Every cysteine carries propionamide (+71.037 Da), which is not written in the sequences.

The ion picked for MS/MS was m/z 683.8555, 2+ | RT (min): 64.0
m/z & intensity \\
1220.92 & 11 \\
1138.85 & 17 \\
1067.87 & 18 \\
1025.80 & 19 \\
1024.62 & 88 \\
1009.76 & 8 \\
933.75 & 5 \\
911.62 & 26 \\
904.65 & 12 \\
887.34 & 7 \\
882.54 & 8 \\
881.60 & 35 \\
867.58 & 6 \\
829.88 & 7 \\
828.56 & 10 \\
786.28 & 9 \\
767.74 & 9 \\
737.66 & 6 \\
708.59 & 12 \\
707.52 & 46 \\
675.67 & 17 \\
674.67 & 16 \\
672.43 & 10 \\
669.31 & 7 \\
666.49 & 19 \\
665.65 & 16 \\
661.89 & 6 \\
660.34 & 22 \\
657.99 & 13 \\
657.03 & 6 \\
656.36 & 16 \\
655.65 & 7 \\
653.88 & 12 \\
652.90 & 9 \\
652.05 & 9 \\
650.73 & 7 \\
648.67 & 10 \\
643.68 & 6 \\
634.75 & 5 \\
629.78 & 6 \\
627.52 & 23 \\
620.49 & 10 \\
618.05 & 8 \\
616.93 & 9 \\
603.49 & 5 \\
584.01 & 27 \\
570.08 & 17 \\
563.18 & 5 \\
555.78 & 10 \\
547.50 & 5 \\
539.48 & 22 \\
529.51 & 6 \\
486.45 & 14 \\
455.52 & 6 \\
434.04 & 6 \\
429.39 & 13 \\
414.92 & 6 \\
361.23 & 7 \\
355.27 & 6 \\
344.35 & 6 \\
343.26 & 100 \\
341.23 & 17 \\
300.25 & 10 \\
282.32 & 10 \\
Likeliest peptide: [+42.0106]-ASVGECPAPVPVK
How sure: 99%
Alternative assignments: nothing close
Modifications: acetylation on the N-terminus; Elemental formula: C60H99N15O19S; Precursor error: +0.2 ppm; Explained intensity: 48%; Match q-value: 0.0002; Source protein: ATP synthase F(0) complex subunit f, mitochondrial (ATP5MF, P56134); Organism: Homo sapiens; Order taken from the database: G4-E5, P7-A8, P9-V10, P11-K13
Identified fragments: y3 +PVK (343.26) | y5 +PV (539.48) | y7 +PA (707.52) | y8 +C (881.60) | y11 2+ +VGE (584.01) | y12 2+ +S (627.52) | b3 +[+42.0106]-ASV (300.25) | b5 +GE (486.45) | b6 +C (660.34) | b8 +PA (828.56) | b10 +PV (1024.62) | b3-H2O (282.32) | y7 isotope (708.59) | y8 isotope (882.54) | b10 isotope (1025.80)

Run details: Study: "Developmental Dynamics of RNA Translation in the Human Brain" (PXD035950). Taxonomy: Homo sapiens. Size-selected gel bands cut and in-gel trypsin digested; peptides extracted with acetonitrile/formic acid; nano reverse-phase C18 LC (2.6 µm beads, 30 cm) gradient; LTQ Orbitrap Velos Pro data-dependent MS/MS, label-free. Recorded for this sample: material: neurons. The protein sample was treated with trypsin for digestion. Instrument: LTQ Orbitrap Velos; fragmentation: CID. Fragment m/z values are accurate only to about 0.5.